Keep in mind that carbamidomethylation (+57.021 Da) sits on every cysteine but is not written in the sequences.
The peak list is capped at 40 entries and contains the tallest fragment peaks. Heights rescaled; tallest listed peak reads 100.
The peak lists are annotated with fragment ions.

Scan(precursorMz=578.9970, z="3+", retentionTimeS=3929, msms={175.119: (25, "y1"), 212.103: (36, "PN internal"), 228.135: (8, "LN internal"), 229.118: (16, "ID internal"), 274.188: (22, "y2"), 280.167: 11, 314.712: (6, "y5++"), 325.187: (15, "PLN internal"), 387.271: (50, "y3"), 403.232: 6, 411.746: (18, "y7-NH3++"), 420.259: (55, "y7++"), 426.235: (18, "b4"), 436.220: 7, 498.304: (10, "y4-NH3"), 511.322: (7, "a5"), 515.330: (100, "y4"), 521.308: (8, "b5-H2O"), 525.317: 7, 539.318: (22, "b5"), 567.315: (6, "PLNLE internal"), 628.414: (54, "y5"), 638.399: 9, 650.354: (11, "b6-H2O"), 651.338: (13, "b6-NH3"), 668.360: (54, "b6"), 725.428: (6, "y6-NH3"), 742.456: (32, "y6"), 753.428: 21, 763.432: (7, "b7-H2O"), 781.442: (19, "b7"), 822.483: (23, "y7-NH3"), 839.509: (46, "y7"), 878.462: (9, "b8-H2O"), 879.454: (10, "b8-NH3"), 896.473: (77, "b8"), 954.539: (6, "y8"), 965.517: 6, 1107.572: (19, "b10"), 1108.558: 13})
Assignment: TPLNLEIDPNIQIVR
Estimated probability: 0.99
Mods: none | Bond coverage: 11 of 14 | Cleavage: one end was not made by the enzyme | Residues whose order the peaks leave open: T1-N4

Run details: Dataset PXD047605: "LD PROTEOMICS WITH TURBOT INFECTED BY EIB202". This sample is of Scophthalmus maximus origin. Experimental condition: material: liver lipid droplets; time: 48 hours post-injection; treatment: PBS injection (control). The sample was digested using trypsin. Note that the data were acquired on Q Exactive HF with HCD fragmentation.